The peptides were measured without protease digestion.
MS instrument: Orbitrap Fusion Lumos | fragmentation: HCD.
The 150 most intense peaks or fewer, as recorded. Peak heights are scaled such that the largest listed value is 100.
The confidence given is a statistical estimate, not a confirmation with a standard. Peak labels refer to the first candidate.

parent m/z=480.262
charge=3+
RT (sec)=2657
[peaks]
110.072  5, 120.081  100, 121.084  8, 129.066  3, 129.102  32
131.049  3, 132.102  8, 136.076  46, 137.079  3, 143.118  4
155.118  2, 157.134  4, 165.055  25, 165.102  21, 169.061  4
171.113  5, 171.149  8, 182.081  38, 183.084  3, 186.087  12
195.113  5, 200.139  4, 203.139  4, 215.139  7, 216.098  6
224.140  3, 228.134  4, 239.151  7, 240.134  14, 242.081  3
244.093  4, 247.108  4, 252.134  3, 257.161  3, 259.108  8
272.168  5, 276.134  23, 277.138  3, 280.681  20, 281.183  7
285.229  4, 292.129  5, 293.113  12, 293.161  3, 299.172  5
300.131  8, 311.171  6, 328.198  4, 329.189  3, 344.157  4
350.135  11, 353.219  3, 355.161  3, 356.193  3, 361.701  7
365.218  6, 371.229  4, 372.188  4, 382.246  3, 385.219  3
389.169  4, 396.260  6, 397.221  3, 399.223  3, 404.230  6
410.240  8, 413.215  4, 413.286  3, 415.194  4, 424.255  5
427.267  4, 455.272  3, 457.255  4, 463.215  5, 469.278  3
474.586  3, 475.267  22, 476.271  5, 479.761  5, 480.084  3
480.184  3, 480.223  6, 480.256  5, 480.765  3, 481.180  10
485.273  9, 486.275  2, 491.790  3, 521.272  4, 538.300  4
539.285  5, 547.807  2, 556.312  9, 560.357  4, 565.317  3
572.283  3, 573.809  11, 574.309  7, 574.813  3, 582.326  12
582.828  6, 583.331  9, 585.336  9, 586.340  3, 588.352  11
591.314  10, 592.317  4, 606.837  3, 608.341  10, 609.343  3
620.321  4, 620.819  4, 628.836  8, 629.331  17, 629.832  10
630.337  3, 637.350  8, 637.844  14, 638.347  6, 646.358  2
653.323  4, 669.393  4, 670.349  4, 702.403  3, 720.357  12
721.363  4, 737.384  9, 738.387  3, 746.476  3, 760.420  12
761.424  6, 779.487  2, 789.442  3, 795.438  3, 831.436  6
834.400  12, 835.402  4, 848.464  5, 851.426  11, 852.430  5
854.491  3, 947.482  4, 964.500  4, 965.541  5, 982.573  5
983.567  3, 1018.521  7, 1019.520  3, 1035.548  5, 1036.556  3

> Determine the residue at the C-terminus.
Y, that is, tyrosine.

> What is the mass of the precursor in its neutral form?
Result 1437.764 Da; calc: (m/z − 1.00728) × 3.

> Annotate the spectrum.
mz,ion
182.081,y1
608.341,y5
737.384,y6
851.426,y7
1035.548,y9
582.326,y10^2
646.358,y11^2
276.134,b2
404.230,b3
475.267,b4
588.352,b5
831.436,b7
565.317,b10^2
292.129,y2-18
293.113,y2-17
350.135,y3-17
463.215,y4-17
591.314,y5-17
720.357,y6-17
834.400,y7-17
947.482,y8-17
1018.521,y9-17
573.809,y10-17^2
637.350,y11-18^2
637.844,y11-17^2
259.108,b2-17
457.255,b4-18
556.312,b10-18^2
560.357,a5
474.586,prec-17^3
143.118,int LG-28
171.113,int LG
186.087,int GQ
200.139,int KA
216.098,int NE-28
228.134,int IN
244.093,int NE
257.161,int QK
299.172,int AIN
328.198,int QKA
353.219,int EKL-18
371.229,int EKL
372.188,int NEK
427.267,int KAIN
485.273,int INEK
120.081,immonium F
136.076,immonium Y
121.084,immonium F+i
137.079,immonium Y+i
183.084,y1+i
277.138,b2+i
476.271,b4+i
486.275,int INEK+i
574.309,y10-17^2+i
574.813,y10-17^2+2i
582.828,y10^2+i
592.317,y5-17+i
609.343,y5+i
638.347,y11-17^2+i
721.363,y6-17+i
738.387,y6+i
835.402,y7-17+i
852.430,y7+i
1019.520,y9-17+i
1036.556,y9+i

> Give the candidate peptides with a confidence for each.
FQKAINEKLGQY (high, 99%)

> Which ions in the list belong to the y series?
y1, y5, y6, y7, y9, y10 and y11.

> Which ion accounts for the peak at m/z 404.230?
mz=404.230; ion=b3; description=the first 3 residues (FQK), charge 1+

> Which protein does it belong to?
Complement C4-A (C4A, P0C0L4), residues 683 to 694 (not unique: other genes encoding it, 1).

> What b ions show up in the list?
b2, b3, b4, b5, b7 and b10.